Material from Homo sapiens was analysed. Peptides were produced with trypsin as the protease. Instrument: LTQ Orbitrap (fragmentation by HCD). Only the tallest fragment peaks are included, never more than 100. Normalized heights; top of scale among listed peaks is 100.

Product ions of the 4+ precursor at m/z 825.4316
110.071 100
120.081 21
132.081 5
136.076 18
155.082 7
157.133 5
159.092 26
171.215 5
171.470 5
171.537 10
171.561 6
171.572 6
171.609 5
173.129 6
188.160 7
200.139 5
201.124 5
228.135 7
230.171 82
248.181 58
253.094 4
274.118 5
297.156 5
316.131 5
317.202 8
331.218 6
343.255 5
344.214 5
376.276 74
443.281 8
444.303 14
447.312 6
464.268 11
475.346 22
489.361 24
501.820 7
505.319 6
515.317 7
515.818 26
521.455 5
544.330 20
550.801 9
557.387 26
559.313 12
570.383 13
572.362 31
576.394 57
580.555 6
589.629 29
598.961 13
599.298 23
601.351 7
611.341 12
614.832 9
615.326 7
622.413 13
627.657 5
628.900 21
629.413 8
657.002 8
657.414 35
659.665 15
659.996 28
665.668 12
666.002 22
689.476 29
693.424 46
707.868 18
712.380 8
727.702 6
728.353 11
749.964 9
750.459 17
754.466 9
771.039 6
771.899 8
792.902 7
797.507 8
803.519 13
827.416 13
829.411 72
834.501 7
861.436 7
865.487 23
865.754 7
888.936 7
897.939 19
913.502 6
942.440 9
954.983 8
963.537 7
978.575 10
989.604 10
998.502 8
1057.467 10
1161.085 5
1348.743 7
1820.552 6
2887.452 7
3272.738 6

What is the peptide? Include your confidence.
[TMT6plex]-SFFTDDDK[TMT6plex]QDHLSWEWNLSIK[TMT6plex] (confident, 99%)

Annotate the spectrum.
- immonium H, 110.071
- cleaved tag, 230.171
- y1, 376.276
- b10²⁺, 829.411
- y3, 576.394
- y4, 689.476
- immonium W, 159.092
- y2, 489.361
- b11³⁺ isotope, 599.298
- b13³⁺ isotope, 666.002
- immonium F, 120.081
- b11²⁺, 897.939
- b8²⁺, 707.868
- y5, 803.519
- b11³⁺, 598.961
- b5, 827.416
- b13³⁺, 665.668
- b3, 611.341
- b2, 464.268
- y6, 989.604
- b7, 1057.467
- b6, 942.440
- b4, 712.380
- b9²⁺, 771.899
- b1, 317.202
- DK[TMT6plex]Q internal, 601.351
- b11-H2O²⁺, 888.936
- b14³⁺, 727.702